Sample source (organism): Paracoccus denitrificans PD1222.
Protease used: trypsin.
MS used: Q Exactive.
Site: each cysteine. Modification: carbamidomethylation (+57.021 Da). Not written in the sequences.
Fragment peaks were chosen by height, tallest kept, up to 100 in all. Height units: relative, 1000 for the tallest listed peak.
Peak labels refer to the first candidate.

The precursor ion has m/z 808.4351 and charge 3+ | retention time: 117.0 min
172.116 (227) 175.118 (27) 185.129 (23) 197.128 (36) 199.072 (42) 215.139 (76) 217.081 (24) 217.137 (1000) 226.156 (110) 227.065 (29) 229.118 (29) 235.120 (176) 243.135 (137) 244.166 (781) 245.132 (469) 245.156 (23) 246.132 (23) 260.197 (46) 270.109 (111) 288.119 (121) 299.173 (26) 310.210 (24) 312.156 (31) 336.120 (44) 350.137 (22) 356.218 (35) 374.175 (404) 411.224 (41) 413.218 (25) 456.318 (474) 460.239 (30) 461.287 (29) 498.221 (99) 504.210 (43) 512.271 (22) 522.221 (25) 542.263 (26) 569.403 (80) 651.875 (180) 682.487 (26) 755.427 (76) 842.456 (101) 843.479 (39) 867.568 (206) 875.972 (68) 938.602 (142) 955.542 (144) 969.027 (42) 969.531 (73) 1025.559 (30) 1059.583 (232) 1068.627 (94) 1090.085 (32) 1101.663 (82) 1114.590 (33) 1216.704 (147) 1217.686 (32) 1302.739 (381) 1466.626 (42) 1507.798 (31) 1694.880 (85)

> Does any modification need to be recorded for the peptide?
Negative.

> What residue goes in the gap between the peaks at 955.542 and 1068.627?
The spacing comes out at 113.085. That corresponds to leucine or isoleucine (L/I), residue mass 113.084.

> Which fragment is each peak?
217.14	a2+
244.17	y2+
245.13	b2+
374.18	b3+
1302.74	y12+
651.88	y12++
235.12	int(PH)
955.54	y9+
243.14	int(LE)
226.16	y2-H2O+
842.46	y8+
1068.63	y10+
755.43	y7+
215.14	int(LE-CO)
969.53	y18++ M+1
875.97	y16++
336.12	int(YDG)
969.03	y18++
197.13	int(PV)
356.22	int(LEL)
1090.09	y20++
460.24	y4+
1025.56	y19++
461.29	int(IPHL)
413.22	y8-NH3++
512.27	int(PVVTD)

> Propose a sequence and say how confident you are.
MLELSVYDGIPHLLSPVVTDPK 99%
Likely also present: ESALDYAGQLLPVLK/2 at m/z 808.95, with b2+ 217.08, y2+ 260.20, b3+ 288.12, y4+ 456.32, y5+ 569.40, y6+ 682.49, y8+ 867.57, y9+ 938.60, y10+ 1101.66